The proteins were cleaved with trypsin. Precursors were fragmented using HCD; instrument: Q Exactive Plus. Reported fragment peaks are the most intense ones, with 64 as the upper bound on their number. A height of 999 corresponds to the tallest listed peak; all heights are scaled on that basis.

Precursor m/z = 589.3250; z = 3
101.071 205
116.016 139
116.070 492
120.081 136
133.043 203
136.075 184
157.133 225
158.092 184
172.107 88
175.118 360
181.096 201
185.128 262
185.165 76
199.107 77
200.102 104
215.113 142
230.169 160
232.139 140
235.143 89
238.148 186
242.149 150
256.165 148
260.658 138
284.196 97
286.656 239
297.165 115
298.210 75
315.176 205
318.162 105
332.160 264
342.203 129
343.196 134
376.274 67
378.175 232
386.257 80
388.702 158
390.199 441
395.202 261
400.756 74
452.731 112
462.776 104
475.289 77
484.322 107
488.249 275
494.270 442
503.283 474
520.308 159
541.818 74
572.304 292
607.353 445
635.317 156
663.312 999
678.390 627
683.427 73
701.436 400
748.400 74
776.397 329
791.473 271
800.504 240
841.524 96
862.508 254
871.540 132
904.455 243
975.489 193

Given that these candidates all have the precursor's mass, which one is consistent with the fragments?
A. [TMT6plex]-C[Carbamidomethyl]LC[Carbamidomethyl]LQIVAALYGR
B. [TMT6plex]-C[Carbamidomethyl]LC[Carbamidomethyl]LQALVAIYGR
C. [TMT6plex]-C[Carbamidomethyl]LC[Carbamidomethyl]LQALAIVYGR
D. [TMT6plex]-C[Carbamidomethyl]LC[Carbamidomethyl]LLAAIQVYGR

Chosen: C ([TMT6plex]-C[Carbamidomethyl]LC[Carbamidomethyl]LQALAIVYGR). How many b and y ions does each candidate match? 9 for A, 12 for B, 14 for C and 8 for D.

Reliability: 99%
Annotation: {"y1": 175.118, "y2": 232.139, "y3": 395.202, "y4": 494.270, "y5": 607.353, "y6": 678.390, "y7": 791.473, "y8": 862.508, "b1": 390.199, "b2": 503.283, "b3": 663.312, "b4": 776.397, "b5": 904.455, "b6": 975.489, "y1-NH3": 158.092, "y2-NH3": 215.113, "y3-NH3": 378.175, "a2": 475.289, "a3": 635.317, "a4": 748.400, "int AL-CO": 157.133, "int QA-CO": 172.107, "int AL": 185.128, "int QA": 200.102, "int LQ": 242.149, "int ALA": 256.165, "int AIV": 284.196, "int LAI": 298.210, "imm(Q)": 101.071, "imm(C(cam))": 133.043, "imm(Y)": 136.075, "intact tag": 230.169}